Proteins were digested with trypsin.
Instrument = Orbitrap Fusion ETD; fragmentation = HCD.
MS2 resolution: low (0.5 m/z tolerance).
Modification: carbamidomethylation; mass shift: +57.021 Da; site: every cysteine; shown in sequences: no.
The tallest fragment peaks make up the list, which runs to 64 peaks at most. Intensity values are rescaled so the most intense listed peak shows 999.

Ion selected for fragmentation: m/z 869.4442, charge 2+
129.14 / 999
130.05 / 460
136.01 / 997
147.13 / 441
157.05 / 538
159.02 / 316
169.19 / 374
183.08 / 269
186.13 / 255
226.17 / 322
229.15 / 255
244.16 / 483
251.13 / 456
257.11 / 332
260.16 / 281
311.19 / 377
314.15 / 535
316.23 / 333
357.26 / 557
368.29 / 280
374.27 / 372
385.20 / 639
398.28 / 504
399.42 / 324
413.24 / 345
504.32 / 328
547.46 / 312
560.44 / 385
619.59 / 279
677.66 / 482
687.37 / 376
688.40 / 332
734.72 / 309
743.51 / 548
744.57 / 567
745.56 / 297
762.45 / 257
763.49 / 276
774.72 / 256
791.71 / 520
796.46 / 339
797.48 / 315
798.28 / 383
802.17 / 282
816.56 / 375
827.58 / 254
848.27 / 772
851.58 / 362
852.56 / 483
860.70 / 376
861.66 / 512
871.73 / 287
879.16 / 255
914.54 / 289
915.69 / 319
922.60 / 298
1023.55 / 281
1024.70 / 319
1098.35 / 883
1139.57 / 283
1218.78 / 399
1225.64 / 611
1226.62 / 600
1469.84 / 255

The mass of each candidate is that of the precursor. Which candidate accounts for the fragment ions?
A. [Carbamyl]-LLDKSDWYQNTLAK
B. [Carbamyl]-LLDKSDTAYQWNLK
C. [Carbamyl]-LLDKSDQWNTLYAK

Option B, [Carbamyl]-LLDKSDTAYQWNLK.

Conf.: high
Fragment assignments: 129.14: a1, 136.01: immonium Y, 385.20: b3, 1225.64: y10, 357.26: a3, 157.05: b1, 791.71: y13++, 147.13: y1, 560.44: y4, 687.37: a6, 860.70: parent-H2O++, 816.56: b7, 374.27: y3, 851.58: y6, 688.40: y5, 159.02: immonium W, 922.60: y7, 260.16: y2, 1023.55: y8